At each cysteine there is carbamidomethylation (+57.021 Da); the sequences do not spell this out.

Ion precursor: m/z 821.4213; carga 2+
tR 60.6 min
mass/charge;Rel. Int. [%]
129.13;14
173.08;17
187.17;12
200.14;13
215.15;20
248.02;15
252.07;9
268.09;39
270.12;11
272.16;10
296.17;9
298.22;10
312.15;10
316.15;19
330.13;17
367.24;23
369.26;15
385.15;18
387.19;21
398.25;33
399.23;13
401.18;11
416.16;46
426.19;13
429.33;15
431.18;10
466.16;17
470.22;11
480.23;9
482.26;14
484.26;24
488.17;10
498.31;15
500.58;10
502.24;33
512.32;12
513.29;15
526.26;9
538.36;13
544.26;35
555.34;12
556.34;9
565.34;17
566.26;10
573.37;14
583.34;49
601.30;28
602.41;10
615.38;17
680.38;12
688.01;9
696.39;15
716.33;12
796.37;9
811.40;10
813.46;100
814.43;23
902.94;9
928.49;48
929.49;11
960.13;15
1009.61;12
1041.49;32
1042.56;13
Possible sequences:
- ATLTDVIDPTAKPAND [99%]
Mods: none | Molecular formula: C70H116N18O27 | Monoisotopic mass: 1640.8257 Da | Error: +1.4 ppm | Matched intensity: 58%
Interpreted peaks: 248.02 -> y_2+ | 416.16 -> y_4+ | 544.26 -> y_5+ | 615.38 -> y_6+ | 716.33 -> y_7+ | 813.46 -> y_8+ | 928.49 -> y_9+ | 1041.49 -> y_10+ | 173.08 -> b_2+ | 387.19 -> b_4+ | 502.24 -> b_5+ | 601.30 -> b_6+ | 526.26 -> y_5-H2O+ | 796.37 -> y_8-NH3+ | 268.09 -> b_3-H2O+ | 369.26 -> b_4-H2O+ | 484.26 -> b_5-H2O+ | 583.34 -> b_6-H2O+ | 696.39 -> b_7-H2O+ | 811.40 -> b_8-H2O+ | 573.37 -> a_6+ | 398.25 -> y_8-H2O++ or y_4-H2O+ | 602.41 -> b_6+ iso1 | 814.43 -> y_8+ iso1 | 929.49 -> y_9+ iso1 | 1042.56 -> y_10+ iso1

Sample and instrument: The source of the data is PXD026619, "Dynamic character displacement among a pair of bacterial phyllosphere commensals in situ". Organisms in this study: Rhizobium sp. Leaf68 and Sphingomonas sp. Leaf257. The proteins underwent trypsin digestion. Acquired on Orbitrap Fusion with HCD. Fragment m/z values are accurate only to about 0.5.